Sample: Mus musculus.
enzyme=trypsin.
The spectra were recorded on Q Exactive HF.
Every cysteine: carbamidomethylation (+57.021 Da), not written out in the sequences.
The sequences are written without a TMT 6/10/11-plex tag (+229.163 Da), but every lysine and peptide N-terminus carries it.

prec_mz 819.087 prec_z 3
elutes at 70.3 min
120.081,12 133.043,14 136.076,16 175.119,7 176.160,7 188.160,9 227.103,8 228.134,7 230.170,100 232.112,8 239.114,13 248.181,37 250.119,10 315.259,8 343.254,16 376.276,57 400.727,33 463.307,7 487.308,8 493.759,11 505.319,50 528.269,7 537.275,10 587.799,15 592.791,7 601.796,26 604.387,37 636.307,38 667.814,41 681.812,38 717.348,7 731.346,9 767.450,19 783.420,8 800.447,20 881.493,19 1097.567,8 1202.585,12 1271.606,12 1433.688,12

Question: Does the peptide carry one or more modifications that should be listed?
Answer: No, nothing to report.

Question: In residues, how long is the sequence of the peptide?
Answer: A total of 17 residues.

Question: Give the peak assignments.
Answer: 376.276 (y1 +K), 505.319 (y2 +E), 604.387 (y3 +V), 767.450 (y4 +Y), 881.493 (y5 +N), 343.254 (b1 +L), 800.447 (b5), 400.727 (b5^2+), 493.759 (b7^2+ +GE), 537.275 (b8^2+ +S), 1202.585 (b9 +E), 601.796 (b9^2+), 681.812 (b10^2+ +C), 731.346 (b11^2+ +V), 487.308 (y2-H2O), 783.420 (b5-NH3), 528.269 (b8-H2O^2+), 592.791 (b9-H2O^2+), 315.259 (a1), 228.134 (internal-IN), 133.043 (C(cam) immonium), 136.076 (Y immonium), 230.170 (tag ion)

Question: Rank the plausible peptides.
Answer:
#1 LRGEDGESECVINYVEK, probability 99%

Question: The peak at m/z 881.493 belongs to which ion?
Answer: mz=881.493; ion=y5; description=the last 5 residues (NYVEK), charge 1+

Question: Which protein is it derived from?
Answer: Cytosolic 10-formyltetrahydrofolate dehydrogenase (Aldh1l1, Q8R0Y6), residues 395 to 411.